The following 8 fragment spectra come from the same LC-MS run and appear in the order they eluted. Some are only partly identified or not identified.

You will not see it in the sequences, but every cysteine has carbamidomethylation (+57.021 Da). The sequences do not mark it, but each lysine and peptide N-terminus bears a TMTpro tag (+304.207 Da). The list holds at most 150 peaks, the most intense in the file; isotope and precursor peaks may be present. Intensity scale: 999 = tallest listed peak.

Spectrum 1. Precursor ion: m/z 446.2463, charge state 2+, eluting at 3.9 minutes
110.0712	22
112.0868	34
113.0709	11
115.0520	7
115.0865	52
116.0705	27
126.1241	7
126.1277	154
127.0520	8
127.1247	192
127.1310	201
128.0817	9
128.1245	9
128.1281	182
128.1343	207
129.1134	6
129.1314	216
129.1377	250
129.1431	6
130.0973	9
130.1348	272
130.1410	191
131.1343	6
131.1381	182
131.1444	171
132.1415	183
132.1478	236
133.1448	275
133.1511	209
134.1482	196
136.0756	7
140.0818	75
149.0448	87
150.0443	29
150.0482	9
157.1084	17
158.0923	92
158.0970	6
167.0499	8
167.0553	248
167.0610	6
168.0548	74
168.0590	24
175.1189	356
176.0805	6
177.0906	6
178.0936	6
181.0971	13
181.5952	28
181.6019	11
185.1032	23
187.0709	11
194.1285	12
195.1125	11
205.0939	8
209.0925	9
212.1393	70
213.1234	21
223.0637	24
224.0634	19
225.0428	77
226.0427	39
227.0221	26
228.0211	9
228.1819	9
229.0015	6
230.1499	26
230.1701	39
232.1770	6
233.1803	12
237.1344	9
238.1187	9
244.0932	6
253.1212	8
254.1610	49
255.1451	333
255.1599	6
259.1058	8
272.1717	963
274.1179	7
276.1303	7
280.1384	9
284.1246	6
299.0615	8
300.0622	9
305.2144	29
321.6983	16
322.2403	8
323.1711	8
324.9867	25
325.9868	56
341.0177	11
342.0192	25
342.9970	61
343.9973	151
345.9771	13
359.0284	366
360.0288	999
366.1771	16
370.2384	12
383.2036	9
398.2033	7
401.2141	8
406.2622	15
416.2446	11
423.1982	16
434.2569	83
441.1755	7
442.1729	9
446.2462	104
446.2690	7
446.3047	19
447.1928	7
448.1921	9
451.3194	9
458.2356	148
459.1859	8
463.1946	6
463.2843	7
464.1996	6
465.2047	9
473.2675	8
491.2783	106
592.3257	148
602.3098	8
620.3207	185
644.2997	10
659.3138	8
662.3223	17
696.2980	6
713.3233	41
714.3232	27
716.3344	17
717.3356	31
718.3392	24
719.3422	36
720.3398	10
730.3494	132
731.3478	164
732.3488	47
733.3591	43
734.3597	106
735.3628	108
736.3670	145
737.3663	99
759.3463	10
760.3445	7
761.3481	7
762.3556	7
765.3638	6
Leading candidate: no confident match

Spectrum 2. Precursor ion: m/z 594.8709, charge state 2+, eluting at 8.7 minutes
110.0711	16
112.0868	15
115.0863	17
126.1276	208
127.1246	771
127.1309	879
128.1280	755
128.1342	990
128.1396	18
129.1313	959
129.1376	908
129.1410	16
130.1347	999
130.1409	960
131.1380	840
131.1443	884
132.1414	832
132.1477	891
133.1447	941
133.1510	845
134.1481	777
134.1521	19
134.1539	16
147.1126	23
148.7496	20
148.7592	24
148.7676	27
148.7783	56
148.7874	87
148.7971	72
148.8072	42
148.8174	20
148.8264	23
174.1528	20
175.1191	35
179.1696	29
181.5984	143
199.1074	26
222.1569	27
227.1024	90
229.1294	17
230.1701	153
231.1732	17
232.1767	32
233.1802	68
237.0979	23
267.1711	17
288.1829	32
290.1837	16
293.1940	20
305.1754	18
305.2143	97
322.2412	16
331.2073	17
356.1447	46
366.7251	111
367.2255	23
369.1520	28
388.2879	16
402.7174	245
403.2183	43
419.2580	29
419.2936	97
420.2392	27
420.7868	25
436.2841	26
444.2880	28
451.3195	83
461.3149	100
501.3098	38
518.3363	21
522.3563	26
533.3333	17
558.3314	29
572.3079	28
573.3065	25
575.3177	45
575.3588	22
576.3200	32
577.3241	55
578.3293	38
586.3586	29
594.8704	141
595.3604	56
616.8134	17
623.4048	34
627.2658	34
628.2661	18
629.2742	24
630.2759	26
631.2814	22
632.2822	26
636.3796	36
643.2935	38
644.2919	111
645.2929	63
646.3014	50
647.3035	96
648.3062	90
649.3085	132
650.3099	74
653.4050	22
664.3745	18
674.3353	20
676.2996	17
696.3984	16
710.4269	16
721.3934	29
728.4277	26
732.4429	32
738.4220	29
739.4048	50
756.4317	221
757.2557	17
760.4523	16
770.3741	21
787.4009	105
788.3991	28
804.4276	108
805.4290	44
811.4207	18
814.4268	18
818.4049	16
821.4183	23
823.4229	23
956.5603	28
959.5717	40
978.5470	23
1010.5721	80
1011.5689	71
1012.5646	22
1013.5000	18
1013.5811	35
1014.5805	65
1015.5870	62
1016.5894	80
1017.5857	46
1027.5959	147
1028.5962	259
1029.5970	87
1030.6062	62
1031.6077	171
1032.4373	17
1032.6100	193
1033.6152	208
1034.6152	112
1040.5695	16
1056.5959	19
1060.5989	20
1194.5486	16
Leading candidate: no reliable match

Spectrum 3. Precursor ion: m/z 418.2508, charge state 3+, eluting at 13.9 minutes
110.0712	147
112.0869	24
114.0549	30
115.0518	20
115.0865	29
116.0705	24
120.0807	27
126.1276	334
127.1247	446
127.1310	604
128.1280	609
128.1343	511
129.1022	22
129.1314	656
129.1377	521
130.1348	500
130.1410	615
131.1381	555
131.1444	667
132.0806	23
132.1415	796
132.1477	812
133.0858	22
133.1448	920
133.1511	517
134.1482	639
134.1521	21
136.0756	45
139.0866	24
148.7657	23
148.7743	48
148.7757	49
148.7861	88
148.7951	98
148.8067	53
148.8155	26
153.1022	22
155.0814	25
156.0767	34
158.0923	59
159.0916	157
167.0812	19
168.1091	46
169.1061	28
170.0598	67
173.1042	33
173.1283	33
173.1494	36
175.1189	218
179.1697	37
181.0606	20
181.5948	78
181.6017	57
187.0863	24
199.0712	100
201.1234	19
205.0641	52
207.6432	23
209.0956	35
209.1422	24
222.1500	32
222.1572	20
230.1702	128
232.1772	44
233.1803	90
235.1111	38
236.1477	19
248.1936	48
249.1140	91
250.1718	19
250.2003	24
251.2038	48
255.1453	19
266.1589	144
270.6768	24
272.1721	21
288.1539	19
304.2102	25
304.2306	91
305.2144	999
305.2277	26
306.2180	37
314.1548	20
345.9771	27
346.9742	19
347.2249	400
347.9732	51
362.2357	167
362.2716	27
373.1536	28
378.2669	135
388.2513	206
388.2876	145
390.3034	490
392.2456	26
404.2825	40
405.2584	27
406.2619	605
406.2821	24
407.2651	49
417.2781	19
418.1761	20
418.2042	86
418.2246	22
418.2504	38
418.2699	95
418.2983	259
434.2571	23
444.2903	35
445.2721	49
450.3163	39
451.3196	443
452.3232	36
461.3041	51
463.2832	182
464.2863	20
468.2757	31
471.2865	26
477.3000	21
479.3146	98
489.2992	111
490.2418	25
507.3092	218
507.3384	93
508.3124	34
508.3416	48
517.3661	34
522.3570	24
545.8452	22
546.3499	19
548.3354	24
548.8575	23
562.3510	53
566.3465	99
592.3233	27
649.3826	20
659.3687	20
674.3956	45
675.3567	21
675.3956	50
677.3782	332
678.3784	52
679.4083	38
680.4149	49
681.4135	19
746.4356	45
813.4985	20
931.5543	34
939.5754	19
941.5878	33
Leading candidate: unassigned

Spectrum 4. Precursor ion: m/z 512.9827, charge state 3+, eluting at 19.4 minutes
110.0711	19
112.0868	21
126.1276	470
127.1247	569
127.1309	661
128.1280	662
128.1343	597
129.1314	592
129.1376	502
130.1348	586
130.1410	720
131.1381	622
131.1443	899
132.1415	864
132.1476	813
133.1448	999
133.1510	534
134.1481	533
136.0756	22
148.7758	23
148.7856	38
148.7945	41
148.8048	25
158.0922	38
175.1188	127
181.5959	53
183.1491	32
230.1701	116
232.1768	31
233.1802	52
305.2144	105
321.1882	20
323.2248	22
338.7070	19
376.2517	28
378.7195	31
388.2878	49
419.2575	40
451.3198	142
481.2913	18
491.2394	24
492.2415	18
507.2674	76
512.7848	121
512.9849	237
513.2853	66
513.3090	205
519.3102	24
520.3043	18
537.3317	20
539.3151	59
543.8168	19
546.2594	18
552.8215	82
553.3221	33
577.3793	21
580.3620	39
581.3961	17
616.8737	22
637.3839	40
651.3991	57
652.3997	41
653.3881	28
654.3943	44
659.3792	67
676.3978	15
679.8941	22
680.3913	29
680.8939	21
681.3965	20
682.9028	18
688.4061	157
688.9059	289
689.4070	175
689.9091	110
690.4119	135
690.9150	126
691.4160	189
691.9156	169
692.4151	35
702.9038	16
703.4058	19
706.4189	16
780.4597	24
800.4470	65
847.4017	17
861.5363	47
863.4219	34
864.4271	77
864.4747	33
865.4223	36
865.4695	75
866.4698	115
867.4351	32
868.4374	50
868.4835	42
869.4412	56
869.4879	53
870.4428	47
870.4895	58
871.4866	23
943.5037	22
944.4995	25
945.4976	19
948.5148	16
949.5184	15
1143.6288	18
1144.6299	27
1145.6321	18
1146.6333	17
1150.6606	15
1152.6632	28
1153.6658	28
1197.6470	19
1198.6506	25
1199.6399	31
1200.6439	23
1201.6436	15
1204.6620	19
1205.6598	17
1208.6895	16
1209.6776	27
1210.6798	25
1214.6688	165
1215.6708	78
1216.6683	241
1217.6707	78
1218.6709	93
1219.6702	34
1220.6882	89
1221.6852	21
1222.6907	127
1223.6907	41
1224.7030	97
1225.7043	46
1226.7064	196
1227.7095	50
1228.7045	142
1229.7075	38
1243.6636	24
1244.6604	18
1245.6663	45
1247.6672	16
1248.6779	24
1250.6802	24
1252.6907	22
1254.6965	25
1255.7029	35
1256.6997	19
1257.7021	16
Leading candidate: NTRPLAEK - 0.85
Calculated monoisotopic mass: 1535.9281 Da | Intensity explained: 64% | Backbone bonds with an ion: 6 of 7 | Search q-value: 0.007 | Protein match: Carboxylesterase 1E (Ces1e, Q64176) | Location: 260-267
Peak labels:
- imm R-NH3, 112.0868
- tag reporter, 126.1276
- tag reporter, 127.1247
- tag reporter, 127.1309
- tag reporter, 128.1280
- tag reporter, 128.1343
- tag reporter, 129.1314
- tag reporter, 129.1376
- tag reporter, 130.1348
- tag reporter, 130.1410
- tag reporter, 131.1381
- tag reporter, 131.1443
- tag reporter, 132.1415
- tag reporter, 132.1476
- tag reporter, 133.1448
- tag reporter, 133.1510
- tag reporter, 134.1481
- cleaved tag, 305.2144
- b3^2, 338.7070
- b4-NH3^2, 378.7195
- b1, 419.2575
- y1, 451.3198
- prec^3, 512.9849
- b2, 520.3043
- b7^2, 543.8168
- y2, 580.3620
- y3, 651.3991
- y3 13C, 652.3997
- b3-NH3, 659.3792
- y5, 861.5363

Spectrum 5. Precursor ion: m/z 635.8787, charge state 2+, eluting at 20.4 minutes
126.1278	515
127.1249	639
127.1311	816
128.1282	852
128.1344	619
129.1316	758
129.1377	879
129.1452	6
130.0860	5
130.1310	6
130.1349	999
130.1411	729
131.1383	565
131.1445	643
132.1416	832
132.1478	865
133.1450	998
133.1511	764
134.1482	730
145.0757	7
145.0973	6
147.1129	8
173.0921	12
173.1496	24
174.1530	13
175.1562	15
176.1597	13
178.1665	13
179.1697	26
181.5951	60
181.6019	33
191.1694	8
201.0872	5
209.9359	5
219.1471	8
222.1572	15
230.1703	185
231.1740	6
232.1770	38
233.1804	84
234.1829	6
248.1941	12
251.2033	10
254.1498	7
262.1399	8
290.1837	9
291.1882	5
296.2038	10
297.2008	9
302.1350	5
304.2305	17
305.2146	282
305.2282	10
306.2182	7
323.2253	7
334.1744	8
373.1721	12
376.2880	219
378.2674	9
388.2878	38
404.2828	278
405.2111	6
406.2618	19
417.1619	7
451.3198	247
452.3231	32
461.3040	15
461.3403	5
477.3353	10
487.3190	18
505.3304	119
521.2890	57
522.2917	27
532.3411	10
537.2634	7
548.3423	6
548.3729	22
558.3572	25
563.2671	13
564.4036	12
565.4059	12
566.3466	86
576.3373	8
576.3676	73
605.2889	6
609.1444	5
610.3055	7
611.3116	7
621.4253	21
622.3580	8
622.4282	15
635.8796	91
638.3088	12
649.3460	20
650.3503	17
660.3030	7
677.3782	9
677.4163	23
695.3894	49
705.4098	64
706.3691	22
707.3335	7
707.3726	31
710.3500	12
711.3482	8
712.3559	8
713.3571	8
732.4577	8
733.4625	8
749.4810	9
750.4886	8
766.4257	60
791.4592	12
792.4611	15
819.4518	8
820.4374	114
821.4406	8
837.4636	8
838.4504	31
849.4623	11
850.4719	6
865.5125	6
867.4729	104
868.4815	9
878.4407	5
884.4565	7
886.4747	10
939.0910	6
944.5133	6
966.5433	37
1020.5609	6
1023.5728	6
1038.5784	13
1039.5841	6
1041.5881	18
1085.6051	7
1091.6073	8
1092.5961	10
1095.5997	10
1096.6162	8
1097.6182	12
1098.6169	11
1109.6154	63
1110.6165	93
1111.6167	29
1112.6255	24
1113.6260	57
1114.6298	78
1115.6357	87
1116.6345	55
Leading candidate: unknown

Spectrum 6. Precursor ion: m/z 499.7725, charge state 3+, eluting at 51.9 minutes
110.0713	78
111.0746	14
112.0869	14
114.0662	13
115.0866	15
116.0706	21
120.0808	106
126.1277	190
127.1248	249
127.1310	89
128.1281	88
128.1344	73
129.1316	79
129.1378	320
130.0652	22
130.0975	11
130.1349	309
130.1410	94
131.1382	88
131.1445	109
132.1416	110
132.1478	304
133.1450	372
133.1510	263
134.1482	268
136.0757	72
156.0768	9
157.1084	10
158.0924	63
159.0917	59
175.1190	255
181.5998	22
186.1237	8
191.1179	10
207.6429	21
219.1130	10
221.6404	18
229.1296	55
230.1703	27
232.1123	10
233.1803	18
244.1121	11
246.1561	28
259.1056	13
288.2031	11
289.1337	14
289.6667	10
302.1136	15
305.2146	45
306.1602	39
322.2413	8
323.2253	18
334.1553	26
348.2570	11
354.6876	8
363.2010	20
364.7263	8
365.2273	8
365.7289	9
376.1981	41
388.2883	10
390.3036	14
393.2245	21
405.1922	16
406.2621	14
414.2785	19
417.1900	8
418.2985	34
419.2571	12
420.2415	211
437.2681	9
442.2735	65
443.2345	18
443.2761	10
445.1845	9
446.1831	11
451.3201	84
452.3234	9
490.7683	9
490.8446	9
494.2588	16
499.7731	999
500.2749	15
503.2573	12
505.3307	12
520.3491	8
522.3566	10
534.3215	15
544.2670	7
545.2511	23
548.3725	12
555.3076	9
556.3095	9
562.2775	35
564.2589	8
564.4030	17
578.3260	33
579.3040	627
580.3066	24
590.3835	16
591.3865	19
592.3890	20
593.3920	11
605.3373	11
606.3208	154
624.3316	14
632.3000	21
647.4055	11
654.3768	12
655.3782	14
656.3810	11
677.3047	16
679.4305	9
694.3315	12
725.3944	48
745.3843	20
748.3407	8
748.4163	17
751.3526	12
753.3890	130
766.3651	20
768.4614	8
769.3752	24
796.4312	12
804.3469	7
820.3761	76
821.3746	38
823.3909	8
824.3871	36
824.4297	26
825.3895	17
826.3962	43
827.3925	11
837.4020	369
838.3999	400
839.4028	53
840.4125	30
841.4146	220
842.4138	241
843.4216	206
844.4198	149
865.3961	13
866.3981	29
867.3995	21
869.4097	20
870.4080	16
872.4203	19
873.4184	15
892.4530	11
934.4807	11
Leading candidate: none found

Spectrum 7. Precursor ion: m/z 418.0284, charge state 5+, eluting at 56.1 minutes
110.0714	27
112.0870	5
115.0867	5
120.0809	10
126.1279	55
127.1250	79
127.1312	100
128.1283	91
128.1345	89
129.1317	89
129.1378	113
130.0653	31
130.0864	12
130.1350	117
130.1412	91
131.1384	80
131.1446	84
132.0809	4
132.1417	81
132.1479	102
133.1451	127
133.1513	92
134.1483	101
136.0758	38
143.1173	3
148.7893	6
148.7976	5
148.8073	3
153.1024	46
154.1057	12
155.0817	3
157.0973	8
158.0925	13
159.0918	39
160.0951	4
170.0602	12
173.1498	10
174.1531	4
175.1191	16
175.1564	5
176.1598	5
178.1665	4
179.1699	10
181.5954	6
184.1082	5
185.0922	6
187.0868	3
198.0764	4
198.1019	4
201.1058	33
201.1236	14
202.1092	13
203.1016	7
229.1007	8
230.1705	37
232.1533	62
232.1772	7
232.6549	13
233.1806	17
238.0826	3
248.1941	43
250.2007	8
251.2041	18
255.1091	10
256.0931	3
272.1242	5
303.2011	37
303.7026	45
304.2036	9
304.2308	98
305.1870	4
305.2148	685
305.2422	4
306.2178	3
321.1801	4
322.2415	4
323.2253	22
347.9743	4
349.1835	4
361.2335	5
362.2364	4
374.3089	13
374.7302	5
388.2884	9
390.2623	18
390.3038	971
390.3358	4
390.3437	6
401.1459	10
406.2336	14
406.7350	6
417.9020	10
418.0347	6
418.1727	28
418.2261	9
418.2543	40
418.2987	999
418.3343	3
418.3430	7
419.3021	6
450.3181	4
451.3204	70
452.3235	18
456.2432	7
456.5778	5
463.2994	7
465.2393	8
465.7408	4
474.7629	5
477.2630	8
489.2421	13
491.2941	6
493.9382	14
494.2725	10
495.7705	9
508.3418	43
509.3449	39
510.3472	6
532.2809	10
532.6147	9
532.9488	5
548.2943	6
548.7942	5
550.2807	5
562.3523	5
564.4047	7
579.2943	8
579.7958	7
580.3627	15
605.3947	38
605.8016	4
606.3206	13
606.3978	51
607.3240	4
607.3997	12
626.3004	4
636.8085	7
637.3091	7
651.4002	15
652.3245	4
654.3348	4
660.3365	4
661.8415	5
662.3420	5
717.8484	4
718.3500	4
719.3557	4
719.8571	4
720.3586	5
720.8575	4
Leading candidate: no peptide assigned

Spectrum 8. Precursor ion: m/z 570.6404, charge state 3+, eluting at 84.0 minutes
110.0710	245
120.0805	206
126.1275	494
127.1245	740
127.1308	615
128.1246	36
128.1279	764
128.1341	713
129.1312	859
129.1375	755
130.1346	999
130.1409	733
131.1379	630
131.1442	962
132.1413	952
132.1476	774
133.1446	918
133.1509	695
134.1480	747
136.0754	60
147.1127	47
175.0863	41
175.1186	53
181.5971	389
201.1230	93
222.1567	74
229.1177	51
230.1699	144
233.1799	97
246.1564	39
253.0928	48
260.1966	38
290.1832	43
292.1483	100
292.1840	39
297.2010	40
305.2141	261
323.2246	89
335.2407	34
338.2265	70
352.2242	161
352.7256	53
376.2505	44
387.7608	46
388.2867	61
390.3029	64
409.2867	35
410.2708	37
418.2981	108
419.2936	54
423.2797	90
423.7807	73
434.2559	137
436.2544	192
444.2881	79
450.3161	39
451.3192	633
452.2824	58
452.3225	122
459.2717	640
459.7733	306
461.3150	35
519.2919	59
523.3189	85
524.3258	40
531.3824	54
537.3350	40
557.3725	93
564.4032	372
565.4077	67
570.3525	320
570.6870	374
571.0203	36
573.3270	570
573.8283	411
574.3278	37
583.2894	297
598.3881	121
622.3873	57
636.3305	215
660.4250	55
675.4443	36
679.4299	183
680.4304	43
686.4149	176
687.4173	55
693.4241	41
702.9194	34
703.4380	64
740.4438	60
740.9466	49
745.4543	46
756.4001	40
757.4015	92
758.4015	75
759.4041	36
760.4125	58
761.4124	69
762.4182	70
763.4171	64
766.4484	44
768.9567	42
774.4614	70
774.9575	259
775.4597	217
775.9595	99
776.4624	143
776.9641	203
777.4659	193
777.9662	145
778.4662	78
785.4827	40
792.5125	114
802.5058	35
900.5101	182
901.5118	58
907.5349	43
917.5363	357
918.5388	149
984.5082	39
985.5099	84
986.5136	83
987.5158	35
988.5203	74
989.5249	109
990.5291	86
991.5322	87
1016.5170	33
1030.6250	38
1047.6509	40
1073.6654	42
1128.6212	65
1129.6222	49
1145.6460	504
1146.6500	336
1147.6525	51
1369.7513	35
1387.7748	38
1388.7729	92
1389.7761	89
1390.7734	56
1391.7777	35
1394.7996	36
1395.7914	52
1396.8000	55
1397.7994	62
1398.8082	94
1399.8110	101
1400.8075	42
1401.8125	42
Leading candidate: no peptide assigned

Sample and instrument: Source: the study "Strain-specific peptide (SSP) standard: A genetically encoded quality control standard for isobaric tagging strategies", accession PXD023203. Sample: Mus musculus. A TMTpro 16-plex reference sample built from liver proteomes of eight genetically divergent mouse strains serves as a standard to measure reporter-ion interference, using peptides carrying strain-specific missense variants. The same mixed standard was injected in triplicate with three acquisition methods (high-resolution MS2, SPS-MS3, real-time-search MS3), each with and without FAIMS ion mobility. Enzyme: trypsin. Acquisition details: instrument Orbitrap Eclipse, fragmentation HCD.